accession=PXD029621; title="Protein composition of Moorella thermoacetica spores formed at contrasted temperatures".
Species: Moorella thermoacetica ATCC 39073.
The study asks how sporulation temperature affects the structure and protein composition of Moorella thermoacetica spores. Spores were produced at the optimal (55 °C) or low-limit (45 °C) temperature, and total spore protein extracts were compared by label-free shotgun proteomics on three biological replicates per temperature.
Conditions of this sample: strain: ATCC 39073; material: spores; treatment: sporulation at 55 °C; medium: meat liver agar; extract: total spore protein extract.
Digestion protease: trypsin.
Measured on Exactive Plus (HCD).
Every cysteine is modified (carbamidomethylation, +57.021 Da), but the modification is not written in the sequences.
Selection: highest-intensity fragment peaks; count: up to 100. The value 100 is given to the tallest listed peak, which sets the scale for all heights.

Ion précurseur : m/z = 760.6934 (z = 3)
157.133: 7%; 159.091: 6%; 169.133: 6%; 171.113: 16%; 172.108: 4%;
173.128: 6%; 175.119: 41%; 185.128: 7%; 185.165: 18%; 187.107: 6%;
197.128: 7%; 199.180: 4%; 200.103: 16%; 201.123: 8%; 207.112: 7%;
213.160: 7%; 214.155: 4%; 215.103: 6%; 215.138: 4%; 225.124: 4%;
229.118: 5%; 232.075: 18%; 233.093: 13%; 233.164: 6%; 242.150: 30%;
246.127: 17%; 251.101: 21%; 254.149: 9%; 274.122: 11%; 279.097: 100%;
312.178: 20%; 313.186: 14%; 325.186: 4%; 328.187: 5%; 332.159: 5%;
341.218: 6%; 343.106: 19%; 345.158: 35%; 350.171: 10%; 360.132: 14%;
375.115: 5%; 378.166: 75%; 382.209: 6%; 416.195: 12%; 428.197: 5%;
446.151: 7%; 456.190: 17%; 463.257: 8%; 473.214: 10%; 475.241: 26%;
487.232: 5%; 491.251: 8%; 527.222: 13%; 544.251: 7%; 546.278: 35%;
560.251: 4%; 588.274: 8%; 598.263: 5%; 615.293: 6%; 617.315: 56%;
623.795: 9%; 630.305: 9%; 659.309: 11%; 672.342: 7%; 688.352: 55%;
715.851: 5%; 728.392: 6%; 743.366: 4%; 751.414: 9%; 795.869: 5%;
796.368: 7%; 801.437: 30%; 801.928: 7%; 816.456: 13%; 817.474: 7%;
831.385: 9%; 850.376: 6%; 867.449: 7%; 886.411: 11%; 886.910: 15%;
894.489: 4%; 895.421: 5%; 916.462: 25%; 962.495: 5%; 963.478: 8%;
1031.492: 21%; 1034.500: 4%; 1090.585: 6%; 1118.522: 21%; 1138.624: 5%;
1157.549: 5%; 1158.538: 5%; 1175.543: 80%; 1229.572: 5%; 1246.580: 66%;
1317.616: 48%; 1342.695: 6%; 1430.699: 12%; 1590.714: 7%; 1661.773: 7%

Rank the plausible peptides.
* YDVIQACLAAGSDDLAAAYHR, probability 99%

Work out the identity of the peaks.
157.133	internal LA-CO
172.108	internal QA-CO
175.119	y1
185.128	internal LA
185.165	internal VI-CO
187.107	internal DV-CO
200.103	internal QA
201.123	internal DL-CO
213.160	internal VI
214.155	internal IQ-CO
215.103	internal DV
229.118	internal DL
232.075	internal AC
242.150	internal IQ
246.127	internal CL-CO
251.101	a2
274.122	internal CL
279.097	b2
312.178	y2
313.186	internal IQA
328.187	internal DVI
341.218	internal VIQ
345.158	internal ACL
350.171	a3
360.132	internal QAC
375.115	internal GSDD
378.166	b3
416.195	internal ACLA
463.257	a4
473.214	internal IQAC
475.241	y3
491.251	b4
546.278	y4
588.274	y11^2
617.315	y5
623.795	y12^2
659.309	y13^2
688.352	y6
715.851	y14^2
795.869	y15^2
796.368	y15^2 isotope
801.437	y7
831.385	y16^2
850.376	b7
886.411	y17-H2O^2
886.910	y17-NH3^2
895.421	y17^2
916.462	y8
1031.492	y9
1034.500	b9
1118.522	y10
1175.543	y11
1246.580	y12
1317.616	y13
1430.699	y14
1661.773	y16